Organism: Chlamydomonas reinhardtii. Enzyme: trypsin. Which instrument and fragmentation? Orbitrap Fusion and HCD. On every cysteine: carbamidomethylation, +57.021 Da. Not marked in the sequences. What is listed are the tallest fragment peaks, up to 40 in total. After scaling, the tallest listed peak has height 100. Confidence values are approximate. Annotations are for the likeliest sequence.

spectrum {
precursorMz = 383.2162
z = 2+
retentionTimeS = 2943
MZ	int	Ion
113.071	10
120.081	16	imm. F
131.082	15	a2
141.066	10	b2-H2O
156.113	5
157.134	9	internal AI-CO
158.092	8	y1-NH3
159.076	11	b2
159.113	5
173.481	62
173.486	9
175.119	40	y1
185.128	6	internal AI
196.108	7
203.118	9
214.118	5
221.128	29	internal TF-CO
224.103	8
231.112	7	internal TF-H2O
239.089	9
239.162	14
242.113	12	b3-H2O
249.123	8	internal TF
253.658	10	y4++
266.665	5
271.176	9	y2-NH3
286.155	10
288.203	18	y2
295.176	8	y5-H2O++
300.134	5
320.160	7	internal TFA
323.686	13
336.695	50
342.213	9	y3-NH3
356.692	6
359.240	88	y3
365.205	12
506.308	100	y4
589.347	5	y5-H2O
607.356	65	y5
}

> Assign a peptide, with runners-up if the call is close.
GTTFAIR
Estimated probability: 98%
Also possible: none close

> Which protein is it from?
Glutamate dehydrogenase (CHLRE_05g232150v5, A0A2K3DS23), residues 225 to 231.

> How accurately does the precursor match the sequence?
The error is -0.3 ppm, given a calculated m/z of 383.2163.

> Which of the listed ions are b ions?
b2.

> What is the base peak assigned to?
m/z 506.308 represents y4, namely the last 4 residues (FAIR), charge 1+.